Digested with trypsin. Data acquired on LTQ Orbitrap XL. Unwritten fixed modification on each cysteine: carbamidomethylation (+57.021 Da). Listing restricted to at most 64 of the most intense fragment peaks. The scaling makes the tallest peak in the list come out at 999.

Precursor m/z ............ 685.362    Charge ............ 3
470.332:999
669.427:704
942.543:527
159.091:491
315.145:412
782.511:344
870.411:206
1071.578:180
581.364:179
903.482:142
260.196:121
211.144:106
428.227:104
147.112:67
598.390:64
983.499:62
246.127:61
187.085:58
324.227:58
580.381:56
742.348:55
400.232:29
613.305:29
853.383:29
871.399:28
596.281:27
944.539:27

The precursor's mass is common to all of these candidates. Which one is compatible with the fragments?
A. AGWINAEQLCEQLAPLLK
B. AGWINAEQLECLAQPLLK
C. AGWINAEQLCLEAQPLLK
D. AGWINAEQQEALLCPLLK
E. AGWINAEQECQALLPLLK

Candidate B, AGWINAEQLECLAQPLLK.

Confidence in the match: 99%
Ion assignments: y1 (147.112); y2 (260.196); y4 (470.332); y5 (598.390); y6 (669.427); y7 (782.511); y8 (942.543); y9 (1071.578); b3 (315.145); b4 (428.227); b6 (613.305); b7 (742.348); b8 (870.411); b9 (983.499); y5-NH3 (581.364); b6-NH3 (596.281); b8-NH3 (853.383); a4 (400.232); internal-PL (211.144); internal-PLL (324.227); imm. W (159.091)